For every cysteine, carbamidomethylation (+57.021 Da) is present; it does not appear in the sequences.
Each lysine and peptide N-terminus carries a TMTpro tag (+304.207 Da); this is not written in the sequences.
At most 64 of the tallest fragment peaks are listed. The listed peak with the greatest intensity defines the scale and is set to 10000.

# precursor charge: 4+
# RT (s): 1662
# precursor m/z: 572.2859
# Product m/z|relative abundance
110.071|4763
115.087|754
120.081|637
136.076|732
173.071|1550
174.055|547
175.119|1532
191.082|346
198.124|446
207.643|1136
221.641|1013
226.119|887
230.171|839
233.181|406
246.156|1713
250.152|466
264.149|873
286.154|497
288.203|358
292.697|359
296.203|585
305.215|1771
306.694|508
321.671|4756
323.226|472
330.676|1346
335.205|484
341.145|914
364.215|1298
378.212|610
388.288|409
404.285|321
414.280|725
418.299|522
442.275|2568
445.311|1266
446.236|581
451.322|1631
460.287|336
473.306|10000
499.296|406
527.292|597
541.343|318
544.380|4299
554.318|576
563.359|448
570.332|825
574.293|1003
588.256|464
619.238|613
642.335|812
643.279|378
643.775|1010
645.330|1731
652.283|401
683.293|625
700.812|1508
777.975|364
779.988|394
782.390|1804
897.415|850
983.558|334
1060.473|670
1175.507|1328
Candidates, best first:
1. HW[Dioxidation]ILPQDYDHAQAEAR [fairly high, 90%]
Precursor error: -0.2 ppm
Intensity explained: 51%
Backbone bonds with an ion: 13 of 15
Observed mass: 2285.114 Da
Order not shown by the fragments: A13-E14
Fragment ions:
110.071 → H immonium
136.076 → Y immonium
175.119 → y1
198.124 → PQ-CO internal
221.641 → b1++
226.119 → PQ internal
246.156 → y2
305.215 → tag ion
321.671 → b2-H2O++
330.676 → b2++
341.145 → PQD internal
378.212 → b3-H2O++
414.280 → a1
442.275 → b1
446.236 → y4
574.293 → y5
588.256 → y10++
619.238 → PQDYD internal
642.335 → b2-H2O
643.279 → y11-H2O++
643.775 → y11-NH3++
645.330 → y6
652.283 → y11++
700.812 → y12++
782.390 → y7
897.415 → y8
983.558 → b5
1060.473 → y9
1175.507 → y10

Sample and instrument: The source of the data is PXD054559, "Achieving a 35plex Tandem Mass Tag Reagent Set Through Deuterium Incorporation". Sample from Homo sapiens. The sample: material: cells. Proteolysis was carried out with trypsin. Ions fragmented via HCD.